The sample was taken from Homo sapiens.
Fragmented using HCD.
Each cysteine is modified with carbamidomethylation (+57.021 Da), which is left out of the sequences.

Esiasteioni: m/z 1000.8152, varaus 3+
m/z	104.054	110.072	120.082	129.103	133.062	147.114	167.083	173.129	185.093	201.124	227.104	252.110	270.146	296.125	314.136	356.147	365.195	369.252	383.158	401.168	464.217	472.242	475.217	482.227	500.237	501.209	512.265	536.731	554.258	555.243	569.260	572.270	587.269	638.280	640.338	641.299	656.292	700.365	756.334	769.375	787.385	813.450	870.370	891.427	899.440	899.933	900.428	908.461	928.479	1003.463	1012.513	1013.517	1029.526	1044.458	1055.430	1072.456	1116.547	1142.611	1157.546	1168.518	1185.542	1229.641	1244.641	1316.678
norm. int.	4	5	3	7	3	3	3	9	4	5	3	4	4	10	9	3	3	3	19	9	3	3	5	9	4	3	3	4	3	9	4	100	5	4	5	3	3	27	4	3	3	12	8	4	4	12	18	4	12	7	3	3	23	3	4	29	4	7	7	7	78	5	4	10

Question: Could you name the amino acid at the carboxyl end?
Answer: Residue: asparagine (N).

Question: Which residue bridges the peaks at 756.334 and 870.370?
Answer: The gap amounts to 114.036; the matching residue is asparagine (N) at residue mass 114.043.

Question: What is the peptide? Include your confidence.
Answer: {"HNLFEDNMALPSESVSSLTDLKPPTGSN": "firm"}

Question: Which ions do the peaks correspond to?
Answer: 104.054 is Imm-M, 110.072 is Imm-H, 120.082 is Imm-F, 133.062 is y1, 167.083 is internal PS-H2O, 173.129 is internal SL-CO, 185.093 is internal PS, 201.124 is internal SL, 252.110 is b2, 296.125 is internal PSE-H2O, 314.136 is internal PSE, 365.195 is b3, 401.168 is internal PSES, 475.217 is y5, 500.237 is internal PSESV, 501.209 is b8++, 512.265 is b4, 536.731 is b9++, 554.258 is y6-H2O, 555.243 is y6-NH3, 572.270 is y6, 587.269 is internal PSESVS, 700.365 is y7, 756.334 is b6, 813.450 is y8, 870.370 is b7, 908.461 is y18++, 928.479 is y9, 1029.526 is y10, 1044.458 is a9, 1055.430 is b9-NH3, 1072.456 is b9, 1142.611 is y11, 1157.546 is a10, 1168.518 is b10-NH3, 1185.542 is b10, 1229.641 is y12, 1316.678 is y13

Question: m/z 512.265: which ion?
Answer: m/z 512.265 is identified as b4, representing the first 4 residues (HNLF), charge 1+.

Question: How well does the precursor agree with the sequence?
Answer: Theoretical m/z = 1000.8134, thus error = +1.8 ppm.

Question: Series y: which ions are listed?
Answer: y1, y5, y6, y7, y8, y9, y10, y11, y12, y13 and y18.

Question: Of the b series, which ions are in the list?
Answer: b2, b3, b4, b6, b7, b8, b9 and b10.